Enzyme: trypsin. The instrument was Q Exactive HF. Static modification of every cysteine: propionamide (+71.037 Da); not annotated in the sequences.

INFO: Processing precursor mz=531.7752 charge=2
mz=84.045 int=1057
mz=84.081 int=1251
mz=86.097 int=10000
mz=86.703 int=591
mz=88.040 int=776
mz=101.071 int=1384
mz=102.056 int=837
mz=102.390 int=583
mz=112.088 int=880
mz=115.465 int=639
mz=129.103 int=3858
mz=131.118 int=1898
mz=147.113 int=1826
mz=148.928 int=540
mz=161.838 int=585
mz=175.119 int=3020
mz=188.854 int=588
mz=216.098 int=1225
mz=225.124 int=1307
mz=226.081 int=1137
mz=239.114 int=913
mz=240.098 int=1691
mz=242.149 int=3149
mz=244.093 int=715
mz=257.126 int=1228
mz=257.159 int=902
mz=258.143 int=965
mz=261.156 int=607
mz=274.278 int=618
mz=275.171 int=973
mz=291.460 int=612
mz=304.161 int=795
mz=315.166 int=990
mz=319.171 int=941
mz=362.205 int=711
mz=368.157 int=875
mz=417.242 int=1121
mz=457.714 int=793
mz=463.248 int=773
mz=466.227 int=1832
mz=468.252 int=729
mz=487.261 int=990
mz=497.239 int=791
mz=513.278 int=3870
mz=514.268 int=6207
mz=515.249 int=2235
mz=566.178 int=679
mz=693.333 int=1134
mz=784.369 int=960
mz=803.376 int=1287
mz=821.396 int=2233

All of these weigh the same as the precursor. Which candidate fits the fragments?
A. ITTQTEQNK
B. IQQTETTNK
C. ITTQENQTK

The answer is B. b and y ions matched: 2 for A, 7 for B and 1 for C.

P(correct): 99%
Annotated peaks: {"147.113": "y1", "261.156": "y2", "362.205": "y3", "463.248": "y4", "693.333": "y6", "821.396": "y7", "242.149": "b2", "129.103": "y1-H2O", "803.376": "y7-H2O", "466.227": "y8-H2O^2+", "225.124": "b2-NH3", "784.369": "b7-H2O", "84.045": "immonium E-H2O", "84.081": "immonium K-NH3", "86.097": "immonium L/I", "101.071": "immonium Q", "102.056": "immonium E"}